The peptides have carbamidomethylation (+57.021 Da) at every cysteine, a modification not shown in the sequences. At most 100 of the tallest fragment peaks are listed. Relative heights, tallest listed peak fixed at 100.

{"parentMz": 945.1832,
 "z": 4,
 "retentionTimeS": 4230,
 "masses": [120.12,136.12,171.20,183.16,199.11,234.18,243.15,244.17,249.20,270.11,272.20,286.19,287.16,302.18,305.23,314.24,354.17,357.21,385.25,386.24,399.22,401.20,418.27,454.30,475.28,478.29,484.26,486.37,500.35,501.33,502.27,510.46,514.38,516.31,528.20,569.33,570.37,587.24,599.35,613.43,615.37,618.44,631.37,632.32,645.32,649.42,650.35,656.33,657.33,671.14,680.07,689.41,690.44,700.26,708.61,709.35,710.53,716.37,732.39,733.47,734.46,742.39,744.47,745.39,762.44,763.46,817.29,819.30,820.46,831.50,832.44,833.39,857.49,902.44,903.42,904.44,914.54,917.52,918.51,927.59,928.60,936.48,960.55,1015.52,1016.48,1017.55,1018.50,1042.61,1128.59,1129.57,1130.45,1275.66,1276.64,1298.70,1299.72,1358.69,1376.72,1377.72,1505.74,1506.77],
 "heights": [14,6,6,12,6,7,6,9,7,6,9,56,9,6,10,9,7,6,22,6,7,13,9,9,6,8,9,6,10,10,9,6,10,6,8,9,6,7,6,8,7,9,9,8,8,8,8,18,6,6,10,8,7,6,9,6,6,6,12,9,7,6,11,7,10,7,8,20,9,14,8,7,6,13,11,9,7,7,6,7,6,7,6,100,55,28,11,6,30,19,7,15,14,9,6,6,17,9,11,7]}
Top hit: VVDVDALENQFEDEQGEDVGSSGPDEGEVNSLLASK (high)
PTMs: none | Calculated monoisotopic mass: 3776.7024 Da | Precursor mass error: +0.3 ppm | Bond coverage: 14 of 35 | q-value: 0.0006 | Measured neutral mass: 3776.704 Da | Order not shown by the fragments: V4-D5, L7-S22, D25-G27, S31-L32, S35-K36
Ion assignments:
* 120.12 = immonium F
* 171.20 = a2+
* 199.11 = b2+
* 234.18 = y2+
* 286.19 = a3+
* 305.23 = y3+
* 314.24 = b3+
* 385.25 = a4+
* 401.20 = y4-NH3+
* 418.27 = y4+
* 500.35 = a5+ or y10-H2O++
* 514.38 = y5-NH3+
* 528.20 = b5+
* 599.35 = b6+
* 618.44 = y6+
* 631.37 = y12++
* 680.07 = y13++
* 708.61 = y14++
* 732.39 = y7+
* 831.50 = y8+
* 832.44 = y8+ 13C
* 960.55 = y9+
* 1128.59 = y11-H2O+
* 1129.57 = y11-H2O+ 13C
* 1358.69 = y13+

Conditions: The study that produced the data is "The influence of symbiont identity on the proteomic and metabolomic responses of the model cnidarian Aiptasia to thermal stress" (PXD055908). Biological source: Exaiptasia diaphana. Conditions of this sample: material: host tissue fraction (symbionts removed). Protein cleavage by trypsin. Spectra were recorded on Orbitrap Fusion Lumos using HCD fragmentation. MS2 resolution: low (0.5 m/z tolerance).